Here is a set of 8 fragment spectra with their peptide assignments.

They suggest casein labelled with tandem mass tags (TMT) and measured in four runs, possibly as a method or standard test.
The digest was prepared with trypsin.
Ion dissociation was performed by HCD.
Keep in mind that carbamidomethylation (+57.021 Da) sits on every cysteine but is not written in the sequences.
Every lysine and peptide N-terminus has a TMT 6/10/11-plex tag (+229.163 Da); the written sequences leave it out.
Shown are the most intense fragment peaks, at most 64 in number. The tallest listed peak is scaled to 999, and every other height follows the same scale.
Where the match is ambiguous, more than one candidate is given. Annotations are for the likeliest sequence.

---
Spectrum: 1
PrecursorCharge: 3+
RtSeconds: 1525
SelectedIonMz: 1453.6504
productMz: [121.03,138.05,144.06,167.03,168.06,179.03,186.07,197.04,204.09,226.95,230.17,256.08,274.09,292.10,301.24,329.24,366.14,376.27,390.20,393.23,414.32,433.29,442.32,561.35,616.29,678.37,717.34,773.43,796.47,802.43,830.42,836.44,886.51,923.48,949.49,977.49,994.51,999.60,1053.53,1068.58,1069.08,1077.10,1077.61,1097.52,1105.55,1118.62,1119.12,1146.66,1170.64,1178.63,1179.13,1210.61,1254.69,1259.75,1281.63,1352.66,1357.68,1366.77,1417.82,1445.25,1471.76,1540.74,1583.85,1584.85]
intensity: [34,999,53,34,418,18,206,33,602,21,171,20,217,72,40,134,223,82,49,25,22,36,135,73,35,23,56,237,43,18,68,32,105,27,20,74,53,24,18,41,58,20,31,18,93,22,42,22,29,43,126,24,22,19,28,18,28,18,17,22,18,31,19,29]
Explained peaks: 376.27 y1 +K, 433.29 y2 +G, 561.35 y3 +Q, 773.43 y5 +PD, 886.51 y6 +L, 999.60 y7 +I, 1146.66 y8 +F, 1259.75 y9 +L, 1417.82 y11 +SA, 393.23 b1 +Y, 138.05 HexNAc fragment, 144.06 HexNAc fragment, 168.06 HexNAc-2H2O, 186.07 HexNAc-H2O, 204.09 HexNAc, 274.09 NeuAc-H2O, 292.10 NeuAc, 366.14 HexHexNAc, 1077.10 Y0(2+), 1178.63 Y1(2+), 230.17 intact tag, 1077.61 Y0(2+) iso1
ID: YTGNASALFILPDQGK plus an N-glycan near 2206 Da; its composition is open (prob. 0.90)
Measured neutral mass: 4357.929 Da

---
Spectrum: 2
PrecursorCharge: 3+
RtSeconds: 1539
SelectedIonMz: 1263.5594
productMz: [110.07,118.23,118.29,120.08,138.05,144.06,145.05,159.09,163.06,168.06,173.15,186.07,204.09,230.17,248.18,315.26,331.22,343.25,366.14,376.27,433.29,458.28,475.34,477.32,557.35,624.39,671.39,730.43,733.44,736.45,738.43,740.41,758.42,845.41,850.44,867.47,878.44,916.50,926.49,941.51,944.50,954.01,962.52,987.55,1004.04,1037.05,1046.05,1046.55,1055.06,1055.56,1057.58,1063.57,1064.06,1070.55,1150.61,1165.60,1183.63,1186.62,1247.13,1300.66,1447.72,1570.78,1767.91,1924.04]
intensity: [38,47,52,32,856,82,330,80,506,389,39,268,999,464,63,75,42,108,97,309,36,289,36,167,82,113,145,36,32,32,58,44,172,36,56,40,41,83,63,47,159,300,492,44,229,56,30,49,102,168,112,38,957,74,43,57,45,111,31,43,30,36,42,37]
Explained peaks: 376.27 y1 +K, 477.32 y2 +T, 624.39 y3 +F, 738.43 y4 +N, 867.47 y5 +E, 343.25 b1 +I, 458.28 b2 +D, 557.35 b3 +V, 671.39 b4 +N, 758.42 b5 +S, 944.50 b6 +W, 1057.58 b7 +I, 1186.62 b8 +E, 1300.66 b9 +N, 1447.72 b10 +F, 850.44 y5-NH3, 740.41 b5-H2O, 926.49 b6-H2O, 315.26 a1, 916.50 a6, 138.05 HexNAc fragment, 144.06 HexNAc fragment, 168.06 HexNAc-2H2O, 186.07 HexNAc-H2O, 204.09 HexNAc, 366.14 HexHexNAc, 962.52 Y0(2+), 1064.06 Y1(2+), 1165.60 Y2(2+), 1924.04 Y0, 120.08 F immonium, 159.09 W immonium, 230.17 intact tag
ID: IDVNSWIENFTK, glycosylated (about 1865 Da of glycan, composition uncertain) (prob. 0.90)
Measured neutral mass: 3787.656 Da

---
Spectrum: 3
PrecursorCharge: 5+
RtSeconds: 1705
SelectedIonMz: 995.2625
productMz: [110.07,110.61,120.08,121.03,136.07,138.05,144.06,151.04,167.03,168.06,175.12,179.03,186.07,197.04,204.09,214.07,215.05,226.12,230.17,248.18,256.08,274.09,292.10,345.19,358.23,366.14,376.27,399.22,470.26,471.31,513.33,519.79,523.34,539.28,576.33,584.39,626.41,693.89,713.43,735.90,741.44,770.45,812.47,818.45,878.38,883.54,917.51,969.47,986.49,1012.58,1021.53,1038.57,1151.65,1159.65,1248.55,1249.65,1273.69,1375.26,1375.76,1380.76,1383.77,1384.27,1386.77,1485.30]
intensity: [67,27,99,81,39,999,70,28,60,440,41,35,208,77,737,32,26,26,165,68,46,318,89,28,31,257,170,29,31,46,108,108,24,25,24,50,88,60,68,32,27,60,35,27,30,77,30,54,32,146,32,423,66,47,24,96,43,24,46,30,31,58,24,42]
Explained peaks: 376.27 y1 +K, 513.33 y2 +H, 626.41 y3 +I, 741.44 y4 +D, 812.47 y5 +A, 1038.57 y7 +PE, 519.79 y7(2+), 1151.65 y8 +I, 576.33 y8(2+), 1380.76 y10 +TQ, 358.23 b1 +Q, 471.31 b2 +I, 584.39 b3 +L, 713.43 b4 +E, 770.45 b5 +G, 883.54 b6 +L, 1012.58 b7 +E, 1159.65 b8 +F, 1273.69 b9 +N, 1386.77 b10 +L, 138.05 HexNAc fragment, 144.06 HexNAc fragment, 168.06 HexNAc-2H2O, 186.07 HexNAc-H2O, 204.09 HexNAc, 274.09 NeuAc-H2O, 292.10 NeuAc, 366.14 HexHexNAc, 1383.77 Y0(2+), 1485.30 Y1(2+), 110.07 H immonium, 120.08 F immonium, 230.17 intact tag, 1384.27 Y0(2+) iso1
ID: QILEGLEFNLTQIPEADIHK plus an N-glycan near 2206 Da; its composition is open (prob. 0.90)
Measured neutral mass: 4971.276 Da

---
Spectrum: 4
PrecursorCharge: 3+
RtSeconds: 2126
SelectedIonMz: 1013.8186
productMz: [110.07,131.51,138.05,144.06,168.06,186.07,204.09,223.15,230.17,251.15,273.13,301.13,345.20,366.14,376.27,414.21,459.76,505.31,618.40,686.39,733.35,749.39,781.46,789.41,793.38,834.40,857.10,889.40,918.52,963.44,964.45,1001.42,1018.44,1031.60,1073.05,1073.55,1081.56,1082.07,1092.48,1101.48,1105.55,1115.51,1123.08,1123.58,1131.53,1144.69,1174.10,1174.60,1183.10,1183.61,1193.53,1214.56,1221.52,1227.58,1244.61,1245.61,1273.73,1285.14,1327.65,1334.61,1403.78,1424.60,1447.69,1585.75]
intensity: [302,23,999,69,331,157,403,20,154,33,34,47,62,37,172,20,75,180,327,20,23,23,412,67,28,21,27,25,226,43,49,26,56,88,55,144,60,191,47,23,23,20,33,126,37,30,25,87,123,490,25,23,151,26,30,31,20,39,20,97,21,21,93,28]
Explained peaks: 376.27 y1 +K, 505.31 y2 +E, 618.40 y3 +L, 781.46 y4 +Y, 918.52 y5 +H, 459.76 y5(2+), 1031.60 y6 +L, 1144.69 y7 +I, 1273.73 y8 +E, 345.20 b1 +D, 889.40 b6, 1018.44 b7 +E, 1131.53 b8 +I, 1244.61 b9 +L, 1001.42 b7-NH3, 1227.58 b9-NH3, 138.05 HexNAc fragment, 144.06 HexNAc fragment, 168.06 HexNAc-2H2O, 186.07 HexNAc-H2O, 204.09 HexNAc, 366.14 HexHexNAc, 1081.56 Y0(2+), 1183.10 Y1(2+), 223.15 int(LH-CO), 251.15 int(LH), 273.13 int(HY-CO), 301.13 int(HY), 414.21 int(LHY), 110.07 H immonium, 230.17 intact tag, 1245.61 b9 iso1
ID: DNATEEEILHYLEK, glycosylated (about 876 Da of glycan, composition uncertain), taking the precursor as the M+1 isotope peak (prob. 0.90)
Measured neutral mass: 3038.434 Da

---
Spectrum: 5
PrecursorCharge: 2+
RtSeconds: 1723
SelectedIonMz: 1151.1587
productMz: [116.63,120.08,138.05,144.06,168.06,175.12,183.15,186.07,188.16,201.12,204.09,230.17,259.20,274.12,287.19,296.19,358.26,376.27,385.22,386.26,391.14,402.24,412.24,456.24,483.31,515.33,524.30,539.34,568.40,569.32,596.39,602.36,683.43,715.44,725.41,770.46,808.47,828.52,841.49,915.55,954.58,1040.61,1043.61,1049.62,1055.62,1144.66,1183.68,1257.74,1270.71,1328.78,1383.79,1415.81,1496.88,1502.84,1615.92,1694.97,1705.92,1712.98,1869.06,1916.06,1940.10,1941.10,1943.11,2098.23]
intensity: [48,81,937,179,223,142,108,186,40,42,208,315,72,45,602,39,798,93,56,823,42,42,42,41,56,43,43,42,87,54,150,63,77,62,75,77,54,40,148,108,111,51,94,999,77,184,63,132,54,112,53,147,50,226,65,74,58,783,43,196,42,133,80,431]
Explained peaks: 175.12 y1 +R, 402.24 y3 +NL, 515.33 y4 +L, 602.36 y5 +S, 715.44 y6 +L, 828.52 y7 +L, 915.55 y8 +S, 1043.61 y9 +Q, 1144.66 y10 +T, 1257.74 y11 +L, 1328.78 y12 +A, 1415.81 y13 +S, 1502.84 y14 +S, 1615.92 y15 +I, 808.47 y15(2+), 1712.98 y16 +P, 287.19 b1 +G, 386.26 b2 +V, 483.31 b3 +P, 596.39 b4 +I, 683.43 b5 +S, 770.46 b6 +S, 841.49 b7 +A, 954.58 b8 +L, 1055.62 b9 +T, 1183.68 b10 +Q, 1270.71 b11 +S, 1383.79 b12 +L, 1496.88 b13 +L, 385.22 y3-NH3, 1694.97 y16-H2O, 259.20 a1, 358.26 a2, 568.40 a4, 138.05 HexNAc fragment, 144.06 HexNAc fragment, 168.06 HexNAc-2H2O, 186.07 HexNAc-H2O, 204.09 HexNAc, 1049.62 Y0(2+), 2098.23 Y0, 201.12 int(IS), 456.24 int(PISSA), 569.32 int(PISSAL), 230.17 intact tag
ID: GVPISSALTQSLLSLNLR, carrying O-linked sugar of composition HexNAc1 (+203.079 Da) at an undetermined site (prob. 0.90)
Measured neutral mass: 2300.303 Da

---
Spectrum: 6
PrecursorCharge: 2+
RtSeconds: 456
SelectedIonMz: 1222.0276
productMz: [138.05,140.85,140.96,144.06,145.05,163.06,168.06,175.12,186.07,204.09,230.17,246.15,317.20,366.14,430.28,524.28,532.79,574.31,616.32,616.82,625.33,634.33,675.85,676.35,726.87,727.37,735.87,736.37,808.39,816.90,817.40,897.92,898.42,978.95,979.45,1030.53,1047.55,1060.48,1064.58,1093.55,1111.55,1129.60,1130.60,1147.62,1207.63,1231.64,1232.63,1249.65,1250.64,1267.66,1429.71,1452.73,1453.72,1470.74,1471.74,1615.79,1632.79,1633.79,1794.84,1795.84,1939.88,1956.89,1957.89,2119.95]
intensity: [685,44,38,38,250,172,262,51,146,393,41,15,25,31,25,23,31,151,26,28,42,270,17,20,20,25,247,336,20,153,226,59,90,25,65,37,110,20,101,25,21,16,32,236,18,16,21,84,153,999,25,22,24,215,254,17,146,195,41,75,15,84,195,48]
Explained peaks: 175.12 y1 +R, 246.15 y2 +A, 317.20 b1 +S, 430.28 b2 +L, 138.05 HexNAc fragment, 144.06 HexNAc fragment, 168.06 HexNAc-2H2O, 186.07 HexNAc-H2O, 204.09 HexNAc, 366.14 HexHexNAc, 532.79 Y0(2+), 634.33 Y1(2+), 735.87 Y2(2+), 816.90 Y3(2+), 897.92 Y4(2+), 978.95 Y5(2+), 1064.58 Y0, 1267.66 Y1, 1470.74 Y2, 1632.79 Y3, 1794.84 Y4, 1956.89 Y5, 230.17 intact tag, 736.37 Y2(2+) iso1, 817.40 Y3(2+) iso1, 898.42 Y4(2+) iso1, 1471.74 Y2 iso1, 1633.79 Y3 iso1, 1795.84 Y4 iso1
ID: SLSNSTAR plus an N-glycan near 1378 Da; its composition is open (prob. 0.90)
Measured neutral mass: 2442.041 Da

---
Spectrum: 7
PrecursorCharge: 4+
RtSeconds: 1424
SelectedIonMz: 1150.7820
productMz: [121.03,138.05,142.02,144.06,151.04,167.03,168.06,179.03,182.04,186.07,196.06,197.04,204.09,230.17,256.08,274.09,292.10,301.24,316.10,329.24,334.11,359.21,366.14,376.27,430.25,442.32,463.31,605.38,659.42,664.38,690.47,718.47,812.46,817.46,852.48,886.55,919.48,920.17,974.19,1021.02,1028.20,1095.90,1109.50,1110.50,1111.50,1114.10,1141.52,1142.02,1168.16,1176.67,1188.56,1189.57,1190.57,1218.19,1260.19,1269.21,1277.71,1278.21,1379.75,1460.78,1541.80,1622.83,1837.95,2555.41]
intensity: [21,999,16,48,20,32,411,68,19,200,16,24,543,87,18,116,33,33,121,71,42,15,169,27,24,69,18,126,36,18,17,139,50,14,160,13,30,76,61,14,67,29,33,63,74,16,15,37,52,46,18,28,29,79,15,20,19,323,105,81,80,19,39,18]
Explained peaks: 376.27 y1 +K, 463.31 y2 +S, 659.42 y4 +PV, 329.24 b1 +V, 442.32 b2 +L, 605.38 b3 +Y, 718.47 b4 +L, 886.55 b6 +PA, 301.24 a1, 690.47 a4, 138.05 HexNAc fragment, 144.06 HexNAc fragment, 168.06 HexNAc-2H2O, 186.07 HexNAc-H2O, 204.09 HexNAc, 274.09 NeuAc-H2O, 292.10 NeuAc, 366.14 HexHexNAc, 852.48 Y1(3+), 920.17 Y2(3+), 974.19 Y3(3+), 1028.20 Y4(3+), 1176.67 Y0(2+), 1278.21 Y1(2+), 1379.75 Y2(2+), 1460.78 Y3(2+), 1541.80 Y4(2+), 1622.83 Y5(2+), 2555.41 Y1, 230.17 intact tag
ID: VLYLPAYNCTLRPVSK carrying about 2247 Da of N-glycan of unsettled composition, taking the precursor as the M+1 isotope peak (prob. 0.90)
Measured neutral mass: 4599.099 Da

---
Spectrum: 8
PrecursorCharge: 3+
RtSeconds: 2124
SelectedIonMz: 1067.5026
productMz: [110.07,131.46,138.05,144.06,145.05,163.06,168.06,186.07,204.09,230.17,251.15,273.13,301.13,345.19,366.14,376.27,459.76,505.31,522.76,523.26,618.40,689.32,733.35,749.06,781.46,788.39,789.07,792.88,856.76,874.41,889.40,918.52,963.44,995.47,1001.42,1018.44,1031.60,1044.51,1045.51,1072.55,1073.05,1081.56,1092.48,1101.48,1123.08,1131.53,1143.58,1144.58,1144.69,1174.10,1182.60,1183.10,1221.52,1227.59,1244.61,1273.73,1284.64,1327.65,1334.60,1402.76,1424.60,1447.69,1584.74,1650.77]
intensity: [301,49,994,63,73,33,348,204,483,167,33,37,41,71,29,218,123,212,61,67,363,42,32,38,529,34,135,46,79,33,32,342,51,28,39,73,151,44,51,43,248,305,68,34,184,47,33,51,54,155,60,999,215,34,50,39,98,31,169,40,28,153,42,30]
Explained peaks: 376.27 y1 +K, 505.31 y2 +E, 618.40 y3 +L, 781.46 y4 +Y, 918.52 y5 +H, 459.76 y5(2+), 1031.60 y6 +L, 1144.69 y7 +I, 1273.73 y8 +E, 1402.76 y9 +E, 345.19 b1 +D, 889.40 b6, 1018.44 b7 +E, 1131.53 b8 +I, 1244.61 b9 +L, 1001.42 b7-NH3, 1227.59 b9-NH3, 138.05 HexNAc fragment, 144.06 HexNAc fragment, 168.06 HexNAc-2H2O, 186.07 HexNAc-H2O, 204.09 HexNAc, 366.14 HexHexNAc, 789.07 Y1(3+), 856.76 Y2(3+), 1081.56 Y0(2+), 1183.10 Y1(2+), 1284.64 Y2(2+), 251.15 int(LH), 273.13 int(HY-CO), 301.13 int(HY), 110.07 H immonium, 230.17 intact tag
ID: DNATEEEILHYLEK with an N-glycan of about 1038 Da, composition not settled (prob. 0.90)
Measured neutral mass: 3199.486 Da